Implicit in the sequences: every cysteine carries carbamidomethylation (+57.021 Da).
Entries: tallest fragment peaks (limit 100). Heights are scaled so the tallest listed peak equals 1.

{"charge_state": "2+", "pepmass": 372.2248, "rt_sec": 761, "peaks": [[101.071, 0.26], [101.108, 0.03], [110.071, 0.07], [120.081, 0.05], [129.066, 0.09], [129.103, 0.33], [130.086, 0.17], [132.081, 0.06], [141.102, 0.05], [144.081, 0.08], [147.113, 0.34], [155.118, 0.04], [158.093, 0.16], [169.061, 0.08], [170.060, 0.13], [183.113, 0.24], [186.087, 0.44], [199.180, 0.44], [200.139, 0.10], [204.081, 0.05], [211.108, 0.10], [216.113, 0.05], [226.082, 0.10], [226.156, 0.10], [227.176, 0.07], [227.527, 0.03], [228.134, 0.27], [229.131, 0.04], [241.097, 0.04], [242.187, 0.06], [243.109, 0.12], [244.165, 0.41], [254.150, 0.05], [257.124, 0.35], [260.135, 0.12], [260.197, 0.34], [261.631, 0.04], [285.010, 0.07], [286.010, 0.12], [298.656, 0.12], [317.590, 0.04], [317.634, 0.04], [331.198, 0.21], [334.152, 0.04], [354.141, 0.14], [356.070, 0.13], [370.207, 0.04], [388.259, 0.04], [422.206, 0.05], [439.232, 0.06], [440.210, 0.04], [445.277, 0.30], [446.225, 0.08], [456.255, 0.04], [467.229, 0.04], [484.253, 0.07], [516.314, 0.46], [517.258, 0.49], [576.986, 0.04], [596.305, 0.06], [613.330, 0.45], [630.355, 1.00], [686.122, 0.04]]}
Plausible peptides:
  INAGQLK, probability 99%
Molecular formula: C32H58N10O10; Error: +1.8 ppm; Intensity explained: 51%; Bonds covered: 6 of 6; Protein's organism: Salmo salar; Measured neutral mass: 742.435 Da; Order not shown by the fragments: none
Assigned peaks: 101.071 = imm. Q | 101.108 = imm. K | 129.103 = y1-H2O | 130.086 = y1-NH3 | 147.113 = y1 | 200.139 = a2 | 211.108 = b2-NH3 | 228.134 = b2 | 242.187 = y2-H2O | 243.109 = int(NAG) | 257.124 = int(AGQ) | 260.197 = y2 | 370.207 = int(AGQL) | 388.259 = y3 | 445.277 = y4 | 456.255 = a5 | 467.229 = b5-NH3 | 484.253 = b5 | 516.314 = y5 | 613.330 = y6-NH3 | 630.355 = y6

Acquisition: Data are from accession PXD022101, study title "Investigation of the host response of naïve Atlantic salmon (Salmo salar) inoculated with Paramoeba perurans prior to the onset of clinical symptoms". Source species: Salmo salar. Sample details: material: blood serum. Protease used: trypsin. The instrument in this experiment was Q Exactive; ions were fragmented by HCD.